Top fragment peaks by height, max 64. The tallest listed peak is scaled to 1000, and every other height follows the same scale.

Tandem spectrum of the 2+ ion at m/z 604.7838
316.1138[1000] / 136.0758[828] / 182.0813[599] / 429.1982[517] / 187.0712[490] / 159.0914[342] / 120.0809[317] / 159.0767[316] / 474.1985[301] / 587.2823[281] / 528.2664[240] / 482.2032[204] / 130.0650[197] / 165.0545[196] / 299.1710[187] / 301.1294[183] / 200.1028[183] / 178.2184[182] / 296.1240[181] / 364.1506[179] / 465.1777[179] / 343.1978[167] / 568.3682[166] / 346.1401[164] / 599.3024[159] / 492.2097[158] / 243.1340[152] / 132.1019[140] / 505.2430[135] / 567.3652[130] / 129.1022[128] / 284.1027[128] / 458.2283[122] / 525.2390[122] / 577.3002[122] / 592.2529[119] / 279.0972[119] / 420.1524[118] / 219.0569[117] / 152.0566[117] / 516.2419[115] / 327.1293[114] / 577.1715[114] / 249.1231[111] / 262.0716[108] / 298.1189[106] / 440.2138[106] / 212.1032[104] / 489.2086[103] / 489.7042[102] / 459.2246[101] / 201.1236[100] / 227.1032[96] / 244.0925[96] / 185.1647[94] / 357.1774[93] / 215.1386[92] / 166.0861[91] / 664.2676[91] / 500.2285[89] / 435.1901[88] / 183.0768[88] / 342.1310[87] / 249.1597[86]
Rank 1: DAELVAQWNY
Estimated confidence: 0.99
Theoretical neutral mass: 1207.5510 Da; Bonds covered: 8 of 9; Source protein: Replication termination factor 2 (RTF2, Q9BY42); Species: Homo sapiens; Precursor neutral mass: 1207.553 Da; Residues the ladder does not order: D1-A2
Fragment matches:
ion	m/z
Y immonium	136.08
a2	159.08
W immonium	159.09
y1	182.08
b2	187.07
int. AQ	200.10
int. EL-CO	215.14
int. EL	243.13
y2-NH3	279.10
y2	296.12
int. VAQ	299.17
int. WN	301.13
b3	316.11
b4	429.20
y3-NH3	465.18
y3	482.20
int. AQWN	500.23
b5	528.27
y4-H2O	592.25
b6	599.30
y5-NH3	664.27

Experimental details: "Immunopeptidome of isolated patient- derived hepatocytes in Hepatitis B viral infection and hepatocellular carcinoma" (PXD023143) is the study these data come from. The origin of the sample is Homo sapiens. Sample details: extract: HLA-I bound peptides (immunoprecipitation). These are peptides measured without any protease digest. Instrument = Orbitrap Fusion Lumos; fragmentation = HCD.